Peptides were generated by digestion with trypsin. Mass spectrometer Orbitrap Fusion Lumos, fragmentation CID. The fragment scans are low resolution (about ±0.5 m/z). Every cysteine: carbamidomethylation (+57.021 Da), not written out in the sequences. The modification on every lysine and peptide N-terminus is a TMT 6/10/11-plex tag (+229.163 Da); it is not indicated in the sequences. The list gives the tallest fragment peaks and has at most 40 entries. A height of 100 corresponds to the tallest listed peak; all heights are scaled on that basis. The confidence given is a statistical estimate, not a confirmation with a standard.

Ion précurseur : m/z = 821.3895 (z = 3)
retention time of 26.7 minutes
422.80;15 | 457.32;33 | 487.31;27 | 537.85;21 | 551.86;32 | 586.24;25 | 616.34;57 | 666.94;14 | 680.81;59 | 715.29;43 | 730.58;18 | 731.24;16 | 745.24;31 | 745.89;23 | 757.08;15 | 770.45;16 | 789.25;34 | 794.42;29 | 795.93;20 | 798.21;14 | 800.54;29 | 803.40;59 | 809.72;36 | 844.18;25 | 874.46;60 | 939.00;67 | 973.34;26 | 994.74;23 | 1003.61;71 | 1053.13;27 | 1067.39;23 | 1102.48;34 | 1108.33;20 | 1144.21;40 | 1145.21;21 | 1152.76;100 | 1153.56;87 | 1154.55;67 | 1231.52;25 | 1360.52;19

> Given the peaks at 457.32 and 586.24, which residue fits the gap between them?
A difference of 128.92 is observed; it matches glutamate (E), residue mass 129.04.

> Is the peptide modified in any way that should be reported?
Modifications to report: none.

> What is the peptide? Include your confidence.
QKEEEEEEEEEEQGPR 99%

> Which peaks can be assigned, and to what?
y_4: 457.32
y_5: 586.24
y_7: 844.18
y_15 2+: 1053.13
b_11 2+: 939.00
b_12 2+: 1003.61
b_13 2+: 1067.39
b_15 2+: 1144.21
b_3 2+ or y_7 2+: 422.80
y_8 2+ or b_4 2+: 487.31
y_9 2+ or b_5 2+: 551.86
y_10 2+ or b_6 2+: 616.34
y_11 2+ or b_7 2+: 680.81
y_6 or b_2: 715.29
y_12 2+ or b_8 2+: 745.24
y_13 2+ or b_9 2+: 809.72
y_14 2+ or b_10 2+: 874.46
y_8 or b_4: 973.34
b_12-H2O 2+ or b_12-NH3 2+: 994.74
b_5 or y_9: 1102.48
b_6 or y_10: 1231.52
y_11 or b_7: 1360.52

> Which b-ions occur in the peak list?
b11, b12, b13 and b15.